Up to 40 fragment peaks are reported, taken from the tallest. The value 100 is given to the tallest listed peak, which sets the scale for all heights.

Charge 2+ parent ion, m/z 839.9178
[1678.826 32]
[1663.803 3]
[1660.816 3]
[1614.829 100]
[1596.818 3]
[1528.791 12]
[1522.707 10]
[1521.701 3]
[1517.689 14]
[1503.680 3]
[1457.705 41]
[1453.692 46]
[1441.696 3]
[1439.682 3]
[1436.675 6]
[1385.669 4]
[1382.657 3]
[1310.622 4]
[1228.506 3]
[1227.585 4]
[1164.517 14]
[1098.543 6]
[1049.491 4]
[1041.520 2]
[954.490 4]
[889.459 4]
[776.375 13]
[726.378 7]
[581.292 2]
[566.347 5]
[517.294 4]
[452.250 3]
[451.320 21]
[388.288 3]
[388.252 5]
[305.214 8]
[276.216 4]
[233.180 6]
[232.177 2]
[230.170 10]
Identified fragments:
1678.826 parent+
451.320 y(1)+
1164.517 b(8)-CH4SO+
776.375 b(5)-CH4SO+
305.214 cleaved tag
726.378 y(3)+
1098.543 y(7)+
566.347 y(2)+
889.459 b(6)-CH4SO+
517.294 b(2)-CH4SO+
1227.585 y(8)+
1049.491 b(7)-CH4SO+
954.490 y(5)+
452.250 b(1)+
1228.506 b(8)+
1041.520 y(6)+
581.292 b(2)+
Proposed sequence: (+304.21)-M(+15.99)EGSDLC(+57.02)DK(+304.21) [90%]
Calculated monoisotopic mass: 1677.8199 Da; Precursor mass error: +0.7 ppm; Share of listed intensity explained: 32%

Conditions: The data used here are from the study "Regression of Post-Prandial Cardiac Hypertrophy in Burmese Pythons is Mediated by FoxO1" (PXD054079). Species sampled: Python bivittatus. The sample: material: heart ventricle tissue; mixed: pooled feeding timepoints (TMT multiplex). Enzymatic digestion was performed using trypsin. Acquisition was done on Q Exactive HF-X. Fragment peaks have been charge-reduced to 1+ wherever their charge could be determined.